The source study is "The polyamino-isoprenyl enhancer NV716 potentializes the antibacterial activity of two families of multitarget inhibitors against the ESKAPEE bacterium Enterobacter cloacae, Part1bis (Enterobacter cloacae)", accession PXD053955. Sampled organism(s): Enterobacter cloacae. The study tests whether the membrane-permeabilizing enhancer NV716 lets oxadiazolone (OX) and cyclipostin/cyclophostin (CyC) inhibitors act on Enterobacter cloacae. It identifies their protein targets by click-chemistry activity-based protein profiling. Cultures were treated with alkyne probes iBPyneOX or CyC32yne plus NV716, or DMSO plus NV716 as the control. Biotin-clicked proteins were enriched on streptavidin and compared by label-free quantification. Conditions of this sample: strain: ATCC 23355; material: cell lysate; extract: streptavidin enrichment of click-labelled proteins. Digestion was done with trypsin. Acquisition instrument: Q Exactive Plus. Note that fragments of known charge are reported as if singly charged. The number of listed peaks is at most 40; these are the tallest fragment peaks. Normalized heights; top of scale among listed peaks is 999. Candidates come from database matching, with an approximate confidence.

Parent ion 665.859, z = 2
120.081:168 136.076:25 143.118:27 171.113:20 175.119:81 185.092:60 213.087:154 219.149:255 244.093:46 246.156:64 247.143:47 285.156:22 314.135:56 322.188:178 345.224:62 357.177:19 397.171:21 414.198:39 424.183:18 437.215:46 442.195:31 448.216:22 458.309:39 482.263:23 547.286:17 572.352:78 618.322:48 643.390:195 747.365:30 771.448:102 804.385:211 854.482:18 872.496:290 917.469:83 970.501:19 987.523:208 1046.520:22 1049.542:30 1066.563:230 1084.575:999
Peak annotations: 175.119 -> y(1), 345.224 -> y(3), 458.309 -> y(4), 572.352 -> y(5), 643.390 -> y(6), 771.448 -> y(7), 872.496 -> y(8), 987.523 -> y(9), 1084.575 -> y(10), 247.143 -> b(2), 854.482 -> y(8)-H2O, 970.501 -> y(9)-NH3, 1066.563 -> y(10)-H2O, 219.149 -> a(2), 143.118 -> internal-LG-CO, 171.113 -> internal-LG, 185.092 -> internal-PD-CO, 213.087 -> internal-PD, 285.156 -> internal-NLG, 314.135 -> internal-PDT, 442.195 -> internal-PDTQ, 120.081 -> immonium F
Top hit: FVPDTQANLGIR
Confidence: 99%
Mods: none
Chemical formula: C59H95N17O18
Monoisotopic mass: 1329.7041 Da
From protein: Phenylalanine--tRNA ligase beta subunit (pheT, A0ABD0BJB6)
Protein's organism: Enterobacter cloacae
Order taken from the database: F1-V2, G10-I11